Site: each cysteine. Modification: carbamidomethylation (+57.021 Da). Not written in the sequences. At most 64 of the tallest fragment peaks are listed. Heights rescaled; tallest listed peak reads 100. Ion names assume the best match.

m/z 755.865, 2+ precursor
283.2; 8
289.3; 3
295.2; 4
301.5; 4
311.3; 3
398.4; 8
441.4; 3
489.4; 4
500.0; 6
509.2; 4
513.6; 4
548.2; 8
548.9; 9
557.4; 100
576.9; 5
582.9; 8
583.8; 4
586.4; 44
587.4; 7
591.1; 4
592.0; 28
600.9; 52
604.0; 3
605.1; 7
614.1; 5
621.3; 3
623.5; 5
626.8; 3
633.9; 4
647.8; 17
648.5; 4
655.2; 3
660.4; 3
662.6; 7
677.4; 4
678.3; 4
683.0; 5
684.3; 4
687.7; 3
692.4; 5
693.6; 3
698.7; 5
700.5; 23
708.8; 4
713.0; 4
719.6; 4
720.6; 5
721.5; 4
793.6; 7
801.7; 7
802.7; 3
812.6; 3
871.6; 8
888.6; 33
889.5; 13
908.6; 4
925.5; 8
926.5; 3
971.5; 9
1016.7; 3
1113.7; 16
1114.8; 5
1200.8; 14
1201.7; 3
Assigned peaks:
557.4,y10(2+)
600.9,y11(2+)
586.4,y5
888.6,y8
592.0,y11-18(2+)
700.5,y6
1113.7,y10
1200.8,y11
889.5,y8+i
398.4,b3
283.2,a2
871.6,y8-17
925.5,b8
801.7,y7
587.4,y5+i
793.6,b7-18
692.4,b6-18
1114.8,y10+i
623.5,b5
908.6,b8-17
489.4,y4
926.5,b8+i
1016.7,y9
1201.7,y11+i
311.3,b2
693.6,b6-18+i
289.3,y2
802.7,y7+i
Candidate sequences:
#1 FYSPQSTNPSINR (99%)
Mods: none | Molecular formula: C66H99N19O22 | Backbone bonds with an ion: 9 of 12 | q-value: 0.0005 | Taxon: Drosophila melanogaster | Precursor neutral mass: 1509.715 Da

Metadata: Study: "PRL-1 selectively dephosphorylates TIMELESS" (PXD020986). Sampled organism(s): Drosophila melanogaster. tagged TIM or PER with kinases, plus PRL-1 or PRL-1 dsRNA. Experimental condition: strain: S2; material: cells, immunoprecipitated gel band. The sample was digested using trypsin. Precursors were fragmented using CID; instrument: LTQ Orbitrap Elite. Fragments were measured at unit resolution, so match them within 0.5 m/z.